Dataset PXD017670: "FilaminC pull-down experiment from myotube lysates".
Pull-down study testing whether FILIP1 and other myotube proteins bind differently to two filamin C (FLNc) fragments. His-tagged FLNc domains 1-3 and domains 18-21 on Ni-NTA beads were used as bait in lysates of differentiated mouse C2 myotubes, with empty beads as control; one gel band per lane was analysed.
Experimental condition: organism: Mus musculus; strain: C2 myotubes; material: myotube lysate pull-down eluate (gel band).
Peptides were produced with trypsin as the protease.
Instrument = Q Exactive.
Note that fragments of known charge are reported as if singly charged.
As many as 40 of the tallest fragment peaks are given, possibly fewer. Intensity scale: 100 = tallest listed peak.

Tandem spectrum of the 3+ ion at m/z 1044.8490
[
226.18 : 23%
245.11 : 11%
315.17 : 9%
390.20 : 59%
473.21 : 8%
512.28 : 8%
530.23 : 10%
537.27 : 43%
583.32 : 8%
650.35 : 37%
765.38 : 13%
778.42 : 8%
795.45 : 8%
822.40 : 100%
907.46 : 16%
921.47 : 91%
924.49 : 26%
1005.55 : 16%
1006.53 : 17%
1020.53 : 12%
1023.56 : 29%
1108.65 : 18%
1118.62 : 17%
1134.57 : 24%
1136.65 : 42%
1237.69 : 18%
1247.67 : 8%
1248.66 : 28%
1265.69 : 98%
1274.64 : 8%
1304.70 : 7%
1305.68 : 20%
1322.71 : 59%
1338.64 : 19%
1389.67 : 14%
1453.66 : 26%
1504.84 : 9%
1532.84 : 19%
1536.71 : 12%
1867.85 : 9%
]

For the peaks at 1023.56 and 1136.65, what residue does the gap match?
They sit 113.09 apart, and that matches leucine or isoleucine (L/I) (residue mass 113.08).

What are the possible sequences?
1. QQATRPIEVIEGPLM[Oxidation]DGM[Oxidation]NVVGDLFGEGK, 99%

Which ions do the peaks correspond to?
m/z 315.17: y3-H2O+
m/z 390.20: y4+
m/z 473.21: internal PLM[Oxidation]D
m/z 512.28: b9++
m/z 530.23: internal PLM[Oxidation]DG
m/z 537.27: y5+
m/z 650.35: y6+
m/z 765.38: y7+
m/z 778.42: b7-NH3+
m/z 795.45: b7+
m/z 822.40: y8+
m/z 907.46: b8-NH3+
m/z 921.47: y9+
m/z 924.49: b8+
m/z 1005.55: b9-H2O+
m/z 1006.53: b9-NH3+
m/z 1020.53: y10+
m/z 1023.56: b9+
m/z 1108.65: a10+
m/z 1134.57: y11+
m/z 1136.65: b10+
m/z 1237.69: a11+
m/z 1247.67: b11-H2O+
m/z 1248.66: b11-NH3+
m/z 1265.69: b11+
m/z 1274.64: y13-CH4SO+
m/z 1304.70: b12-H2O+
m/z 1305.68: b12-NH3+
m/z 1322.71: b12+
m/z 1338.64: y13+
m/z 1389.67: y14-CH4SO+
m/z 1453.66: y14+
m/z 1504.84: a14+
m/z 1532.84: b14+
m/z 1536.71: y15-CH4SO+
m/z 1867.85: y18+

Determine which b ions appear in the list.
b7, b8, b9, b10, b11, b12 and b14.

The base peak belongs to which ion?
The annotation at m/z 822.40 is y8+, which stands for the last 8 residues (GDLFGEGK), charge 1+.